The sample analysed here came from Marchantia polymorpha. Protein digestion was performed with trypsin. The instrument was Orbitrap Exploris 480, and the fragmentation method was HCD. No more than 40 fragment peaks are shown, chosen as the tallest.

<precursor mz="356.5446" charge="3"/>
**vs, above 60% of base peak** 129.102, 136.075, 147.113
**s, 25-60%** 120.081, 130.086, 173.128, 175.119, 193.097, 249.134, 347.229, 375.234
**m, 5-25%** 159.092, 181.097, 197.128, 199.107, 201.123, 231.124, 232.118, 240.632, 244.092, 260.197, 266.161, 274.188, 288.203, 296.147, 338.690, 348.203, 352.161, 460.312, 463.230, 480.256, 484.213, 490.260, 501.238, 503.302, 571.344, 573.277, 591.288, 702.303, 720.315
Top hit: KHVDQLSLK (secure, 99%)
Modified residues: none
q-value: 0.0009
Species: Marchantia polymorpha
Order not fixed by the main ion series: K1-H2, V3-D4
Interpreted peaks:
  129.102 y1-H2O
  130.086 y1-NH3
  147.113 y1
  232.118 b4-NH3^2
  240.632 b4^2
  249.134 b2-NH3
  260.197 y2
  266.161 b2
  296.147 b5-NH3^2
  347.229 y3
  348.203 b3-NH3
  352.161 int. HVD
  460.312 y4
  463.230 b4-NH3
  480.256 b4
  571.344 y5-NH3
  591.288 b5-NH3